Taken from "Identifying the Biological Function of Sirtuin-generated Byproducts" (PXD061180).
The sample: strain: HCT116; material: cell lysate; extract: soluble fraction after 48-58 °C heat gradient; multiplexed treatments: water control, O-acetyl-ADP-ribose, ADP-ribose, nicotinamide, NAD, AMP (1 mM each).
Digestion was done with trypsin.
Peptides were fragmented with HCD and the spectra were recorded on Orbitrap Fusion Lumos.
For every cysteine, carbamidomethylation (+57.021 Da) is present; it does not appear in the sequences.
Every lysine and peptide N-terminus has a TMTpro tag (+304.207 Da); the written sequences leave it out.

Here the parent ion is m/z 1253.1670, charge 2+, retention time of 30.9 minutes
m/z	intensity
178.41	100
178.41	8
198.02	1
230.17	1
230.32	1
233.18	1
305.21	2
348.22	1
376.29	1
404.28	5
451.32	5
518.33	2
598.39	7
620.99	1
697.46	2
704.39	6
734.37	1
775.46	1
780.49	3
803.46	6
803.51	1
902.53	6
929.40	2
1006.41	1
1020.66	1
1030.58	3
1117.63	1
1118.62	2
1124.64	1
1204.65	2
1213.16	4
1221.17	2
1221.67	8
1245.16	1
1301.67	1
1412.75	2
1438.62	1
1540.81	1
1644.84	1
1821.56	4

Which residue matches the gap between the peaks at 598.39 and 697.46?
The gap equals 99.07 and corresponds to valine (V), which has a residue mass of 99.07.

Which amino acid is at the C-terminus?
K, lysine.

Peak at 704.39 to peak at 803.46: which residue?
Peak-to-peak difference 99.07; matches valine (V), residue mass 99.07.

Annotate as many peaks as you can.
451.32 = y(1) | 598.39 = y(2) | 697.46 = y(3) | 1301.67 = y(8) | 404.28 = b(1) | 518.33 = b(2) | 704.39 = b(4) | 803.46 = b(5) | 902.53 = b(6) | 1030.58 = b(7) | 1204.65 = b(9) | 780.49 = y(4)-64 | 376.29 = a(1) | 775.46 = a(5) | 1221.17 = p-64(2+) | 305.21 = whole tag

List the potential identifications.
VNGEVVQSSNTNQM(ox)VFK
Certainty: almost certain, 99%
Lower-ranked matches: none

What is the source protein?
Oxaloacetate tautomerase FAHD2B, mitochondrial (FAHD2B, Q6P2I3), residues 239 to 255.